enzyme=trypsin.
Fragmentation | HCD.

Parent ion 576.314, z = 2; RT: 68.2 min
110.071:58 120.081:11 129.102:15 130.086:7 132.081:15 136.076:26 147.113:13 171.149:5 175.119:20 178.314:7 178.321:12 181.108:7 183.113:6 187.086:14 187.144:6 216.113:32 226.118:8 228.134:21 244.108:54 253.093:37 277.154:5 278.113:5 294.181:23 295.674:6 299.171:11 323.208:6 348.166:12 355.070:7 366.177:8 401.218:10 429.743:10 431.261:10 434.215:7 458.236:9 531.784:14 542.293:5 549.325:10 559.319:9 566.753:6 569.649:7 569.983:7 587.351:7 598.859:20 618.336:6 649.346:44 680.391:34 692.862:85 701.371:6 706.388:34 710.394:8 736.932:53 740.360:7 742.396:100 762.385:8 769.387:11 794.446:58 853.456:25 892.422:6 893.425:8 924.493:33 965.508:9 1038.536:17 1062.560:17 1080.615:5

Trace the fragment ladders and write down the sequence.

Neutral mass 1150.613 Da (precursor m/z 576.314, 2+).

Series: y; read from: C-terminus; start: water plus a proton (19.018):
y1 147.113: +128.095 = K
y(n) 431.261: +284.148 = a gap that may be Q + R (this step gives no order)
y(n) 559.319: +128.058 = Q
y(n) 706.388: +147.069 = F
y(n) 853.456: +147.068 = F
y(n) 924.493: +71.037 = A
y(n) 1038.536: +114.043 = N
From the last y ion to the whole peptide (MH+): 113.08 = L/I

The b ladder begins at 1.007 (a proton) and is read from the N-terminus:
b2 228.134: +227.127 = a gap that may be A + R, or L/I + N, or Q + V (this step gives no order)
b3 299.171: +71.037 = A
b(n) 892.422: +593.251 = a gap of unknown composition
Delta mass, final b ion to full peptide (MH+ minus water): 241.19 = a gap that may be K + L/I (this step gives no order)

From b 892.422, y 431.261 and the neutral mass: 171.06 = a gap that may be G + N (this step gives no order)
From b 892.422, y 147.113 and the neutral mass: 113.09 = L/I

These singly charged ions give only part of the sequence: LNAFFQ[171.06]LK. L stands for leucine or isoleucine, which have the same mass.

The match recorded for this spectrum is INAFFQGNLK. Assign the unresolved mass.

171.06 = GN (calculated 171.064)
Its calculated mass is 1150.613 Da, and the precursor gives 1150.613.

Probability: 99%
Fragment ions: {"120.081": "immonium F", "129.102": "y1-H2O", "130.086": "y1-NH3", "147.113": "y1", "228.134": "b2", "299.171": "b3", "431.261": "y4", "542.293": "y5-NH3", "559.319": "y5", "706.388": "y6", "853.456": "y7", "892.422": "b8", "924.493": "y8", "1038.536": "y9"}